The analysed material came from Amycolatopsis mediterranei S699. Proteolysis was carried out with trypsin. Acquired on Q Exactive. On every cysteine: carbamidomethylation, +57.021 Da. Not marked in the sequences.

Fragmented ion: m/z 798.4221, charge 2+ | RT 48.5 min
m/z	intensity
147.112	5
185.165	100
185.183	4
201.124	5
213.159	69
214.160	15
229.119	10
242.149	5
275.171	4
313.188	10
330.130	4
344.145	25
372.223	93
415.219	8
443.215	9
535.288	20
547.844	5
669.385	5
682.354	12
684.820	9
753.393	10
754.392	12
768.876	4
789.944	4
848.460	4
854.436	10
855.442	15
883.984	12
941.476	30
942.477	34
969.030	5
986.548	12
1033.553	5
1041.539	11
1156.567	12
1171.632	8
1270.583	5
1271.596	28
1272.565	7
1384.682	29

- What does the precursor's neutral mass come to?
  1594.830 Da; that is (m/z − 1.00728) times 2.

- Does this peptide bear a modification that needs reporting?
  None.

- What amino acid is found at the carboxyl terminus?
  K (lysine).

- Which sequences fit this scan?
  VILDDVSTAFYPGAK
Certainty: 0.99
Also possible: none

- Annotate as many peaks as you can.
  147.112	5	y1
185.165	100	a2
185.183	4	?
201.124	5	y2-17
213.159	69	b2
214.160	15	?
229.119	10	internal-LD
242.149	5	?
275.171	4	y3
313.188	10	?
330.130	4	internal-DDV
344.145	25	internal-LDD
372.223	93	y4
415.219	8	?
443.215	9	internal-LDDV
535.288	20	y5
547.844	5	?
669.385	5	?
682.354	12	y6
684.820	9	?
753.393	10	y7
754.392	12	?
768.876	4	?
789.944	4	?
848.460	4	?
854.436	10	y8
855.442	15	?
883.984	12	?
941.476	30	y9
942.477	34	y9 13C
969.030	5	?
986.548	12	?
1033.553	5	?
1041.539	11	?
1156.567	12	?
1171.632	8	?
1270.583	5	y12
1271.596	28	?
1272.565	7	?
1384.682	29	?

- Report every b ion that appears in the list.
  b2.